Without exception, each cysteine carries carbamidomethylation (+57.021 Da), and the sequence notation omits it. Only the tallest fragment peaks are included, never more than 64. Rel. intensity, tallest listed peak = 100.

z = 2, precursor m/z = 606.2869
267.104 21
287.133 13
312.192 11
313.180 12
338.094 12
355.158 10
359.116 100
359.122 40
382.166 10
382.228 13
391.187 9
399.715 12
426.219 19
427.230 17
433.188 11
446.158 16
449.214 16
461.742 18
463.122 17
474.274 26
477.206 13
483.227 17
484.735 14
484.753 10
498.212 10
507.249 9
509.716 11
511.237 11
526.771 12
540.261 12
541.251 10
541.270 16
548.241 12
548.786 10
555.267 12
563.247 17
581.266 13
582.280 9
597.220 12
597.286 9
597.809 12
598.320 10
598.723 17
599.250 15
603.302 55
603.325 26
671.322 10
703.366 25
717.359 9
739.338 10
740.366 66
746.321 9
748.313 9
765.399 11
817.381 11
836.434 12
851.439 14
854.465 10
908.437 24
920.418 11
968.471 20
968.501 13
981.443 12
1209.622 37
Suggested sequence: DQDIHEGIER
P(correct): 0.99
Lower-ranked matches: -
Mass error: +1.2 ppm; Bonds covered: 5 of 9; From protein: Antitoxin SocA (socA, A0A0H3CCP8); Observed mass: 1210.559 Da; Order not shown by the fragments: D1-Q2, G7-R10
Interpreted peaks: y4 (474.274) | y5 (603.302) | y6 (740.366) | y7++ (427.230) | y8 (968.471) | y8++ (484.735) | b3 (359.122) | y2-NH3 (287.133) | y7-NH3 (836.434) | y9-NH3++ (540.261) | p-H2O++ (597.286)

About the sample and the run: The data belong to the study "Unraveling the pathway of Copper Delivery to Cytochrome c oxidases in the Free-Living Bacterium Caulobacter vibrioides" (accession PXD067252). This sample is of Caulobacter vibrioides NA1000 origin. Enzymatic digestion was performed using trypsin. Measurements were performed with timsTOF Pro as the instrument.